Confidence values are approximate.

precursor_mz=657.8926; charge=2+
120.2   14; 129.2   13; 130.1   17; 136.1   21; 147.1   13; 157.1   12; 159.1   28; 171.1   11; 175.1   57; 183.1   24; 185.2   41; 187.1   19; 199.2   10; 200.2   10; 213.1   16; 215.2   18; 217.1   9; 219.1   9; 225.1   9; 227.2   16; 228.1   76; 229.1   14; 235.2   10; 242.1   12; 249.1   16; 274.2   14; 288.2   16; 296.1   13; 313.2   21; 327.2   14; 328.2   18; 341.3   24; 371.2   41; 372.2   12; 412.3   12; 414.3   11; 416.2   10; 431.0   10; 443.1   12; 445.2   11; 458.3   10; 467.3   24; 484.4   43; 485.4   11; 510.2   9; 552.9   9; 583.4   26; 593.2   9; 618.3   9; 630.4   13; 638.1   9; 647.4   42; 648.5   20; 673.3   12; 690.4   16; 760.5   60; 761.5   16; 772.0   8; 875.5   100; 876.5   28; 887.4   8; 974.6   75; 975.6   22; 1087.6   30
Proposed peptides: {"AGVLVDLYPLVR": "high, 99%"}
Formula: C62H103N15O16
Mass error: -0.1 ppm
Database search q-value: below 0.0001
From protein: ATPase (MSMEI_4917, I7GDF3)
Species: Mycolicibacterium smegmatis
Neutral mass: 1313.771 Da
Residues whose order the peaks leave open: A1-G2, P9-L10
Assigned peaks:
120.2   14 = ?; 129.2   13 = b2; 130.1   17 = ?; 136.1   21 = immonium Y; 147.1   13 = ?; 157.1   12 = y1-H2O; 159.1   28 = ?; 171.1   11 = ?; 175.1   57 = y1; 183.1   24 = ?; 185.2   41 = ?; 187.1   19 = ?; 199.2   10 = ?; 200.2   10 = ?; 213.1   16 = ?; 215.2   18 = ?; 217.1   9 = ?; 219.1   9 = ?; 225.1   9 = ?; 227.2   16 = ?; 228.1   76 = b3; 229.1   14 = ?; 235.2   10 = ?; 242.1   12 = ?; 249.1   16 = ?; 274.2   14 = y2; 288.2   16 = ?; 296.1   13 = ?; 313.2   21 = a4; 327.2   14 = ?; 328.2   18 = ?; 341.3   24 = b4; 371.2   41 = ?; 372.2   12 = ?; 412.3   12 = a5; 414.3   11 = ?; 416.2   10 = ?; 431.0   10 = ?; 443.1   12 = ?; 445.2   11 = ?; 458.3   10 = ?; 467.3   24 = y4-NH3; 484.4   43 = y4; 485.4   11 = y4 isotope; 510.2   9 = ?; 552.9   9 = ?; 583.4   26 = ?; 593.2   9 = ?; 618.3   9 = ?; 630.4   13 = y5-NH3; 638.1   9 = ?; 647.4   42 = y5; 648.5   20 = y5 isotope; 673.3   12 = ?; 690.4   16 = ?; 760.5   60 = y6; 761.5   16 = y6 isotope; 772.0   8 = ?; 875.5   100 = y7; 876.5   28 = y7 isotope; 887.4   8 = ?; 974.6   75 = y8; 975.6   22 = y8 isotope; 1087.6   30 = y9

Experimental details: The biological material was derived from Mycolicibacterium smegmatis. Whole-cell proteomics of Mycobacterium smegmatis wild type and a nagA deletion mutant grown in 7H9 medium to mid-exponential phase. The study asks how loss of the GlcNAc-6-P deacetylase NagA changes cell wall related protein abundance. The sample: material: whole cells; medium: Middlebrook 7H9; time: mid-exponential phase (OD600 0.8); genotype: wild type. enzyme=trypsin. The mass spectrometer used for acquisition was Orbitrap Fusion. The fragment scans are low resolution (about ±0.5 m/z).